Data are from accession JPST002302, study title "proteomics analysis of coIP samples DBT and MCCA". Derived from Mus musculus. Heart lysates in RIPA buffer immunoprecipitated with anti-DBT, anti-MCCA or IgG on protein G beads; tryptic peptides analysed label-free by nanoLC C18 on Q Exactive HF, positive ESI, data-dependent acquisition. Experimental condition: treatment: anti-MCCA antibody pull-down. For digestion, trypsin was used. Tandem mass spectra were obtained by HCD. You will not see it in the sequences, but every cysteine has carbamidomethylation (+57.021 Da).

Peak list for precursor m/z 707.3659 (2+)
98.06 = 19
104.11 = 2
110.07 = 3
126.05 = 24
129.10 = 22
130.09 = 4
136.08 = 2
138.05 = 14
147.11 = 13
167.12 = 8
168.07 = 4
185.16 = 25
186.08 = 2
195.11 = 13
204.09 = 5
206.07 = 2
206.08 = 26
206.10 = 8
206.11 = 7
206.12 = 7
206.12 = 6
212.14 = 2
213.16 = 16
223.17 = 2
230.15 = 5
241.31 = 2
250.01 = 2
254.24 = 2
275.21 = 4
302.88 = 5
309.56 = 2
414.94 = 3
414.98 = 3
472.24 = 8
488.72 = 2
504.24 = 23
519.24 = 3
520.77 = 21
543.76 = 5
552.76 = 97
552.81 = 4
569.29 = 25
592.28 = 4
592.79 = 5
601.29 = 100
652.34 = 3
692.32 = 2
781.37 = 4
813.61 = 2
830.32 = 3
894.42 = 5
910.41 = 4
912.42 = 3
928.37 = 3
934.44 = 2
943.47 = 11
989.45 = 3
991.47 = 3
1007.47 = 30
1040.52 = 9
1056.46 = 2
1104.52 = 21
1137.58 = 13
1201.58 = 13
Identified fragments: 147.11 y1 +K; 275.21 y2 +K; 652.34 y5 +EM(+15.99)T; 781.37 y6 +E; 910.41 y7 +E; 1007.47 y8 +P; 504.24 y8²⁺; 1104.52 y9 +P; 552.76 y9²⁺; 1201.58 y10 +P; 601.29 y10²⁺; 213.16 b2 +VL; 129.10 y1-H2O; 130.09 y1-NH3; 943.47 y8-CH4SO; 989.45 y8-H2O; 472.24 y8-CH4SO²⁺; 1040.52 y9-CH4SO; 520.77 y9-CH4SO²⁺; 543.76 y9-H2O²⁺; 1137.58 y10-CH4SO; 569.29 y10-CH4SO²⁺; 592.28 y10-H2O²⁺; 185.16 a2; 167.12 PP-CO internal; 195.11 PP internal; 212.14 TK-H2O internal; 230.15 TK internal; 592.79 y10-H2O²⁺ iso1
Possible sequences:
#1 VLPPPEEEM(+15.99)TKK | 0.99
Modifications: oxidation on M9 | Monoisotopic mass: 1412.7221 Da | Error: -3.4 ppm